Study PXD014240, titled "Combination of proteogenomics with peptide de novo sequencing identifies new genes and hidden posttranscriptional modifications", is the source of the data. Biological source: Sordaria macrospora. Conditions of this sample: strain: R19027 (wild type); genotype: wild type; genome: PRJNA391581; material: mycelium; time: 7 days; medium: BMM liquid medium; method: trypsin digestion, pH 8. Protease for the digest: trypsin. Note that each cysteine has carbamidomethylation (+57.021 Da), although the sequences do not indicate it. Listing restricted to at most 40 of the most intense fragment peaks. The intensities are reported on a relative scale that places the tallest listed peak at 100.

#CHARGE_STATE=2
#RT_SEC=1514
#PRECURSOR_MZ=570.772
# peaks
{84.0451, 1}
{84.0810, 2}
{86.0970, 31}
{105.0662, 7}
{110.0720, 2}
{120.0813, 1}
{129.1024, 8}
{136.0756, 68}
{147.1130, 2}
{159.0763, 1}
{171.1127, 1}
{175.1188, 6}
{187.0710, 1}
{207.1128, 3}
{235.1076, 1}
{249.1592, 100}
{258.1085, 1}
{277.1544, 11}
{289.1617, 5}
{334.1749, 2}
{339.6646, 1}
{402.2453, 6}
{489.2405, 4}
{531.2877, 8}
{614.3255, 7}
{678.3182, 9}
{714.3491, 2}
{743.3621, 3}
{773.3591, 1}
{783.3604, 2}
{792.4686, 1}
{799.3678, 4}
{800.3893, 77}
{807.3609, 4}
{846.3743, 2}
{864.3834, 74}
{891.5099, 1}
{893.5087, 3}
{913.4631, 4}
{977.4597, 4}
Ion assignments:
ion	m/z
y(1) +R	175.12
y(2) +N	289.16
y(3) +L	402.25
y(4) +E	531.29
y(5) +M[Oxidation]	678.32
y(5)++	339.66
y(6) +E	807.36
y(7) +G	864.38
y(8) +I	977.46
y(8)++	489.24
b(2) +YI	277.15
b(3) +G	334.17
y(5)-CH4SO	614.33
y(6)-CH4SO	743.36
y(7)-CH4SO	800.39
y(7)-H2O	846.37
a(2)	249.16
int GE-CO	159.08
int IG	171.11
int GE	187.07
imm. E-H2O	84.05
imm. L/I	86.10
imm. Y	136.08
Hits:
- YIGEM[Oxidation]ELNR, 99%
Modified residues: oxidation on M5
Formula: C48H77N13O17S
Theoretical neutral mass: 1139.5281 Da
Backbone bonds with an ion: 8 of 8
Organism: Sordaria macrospora
Observed mass: 1139.529 Da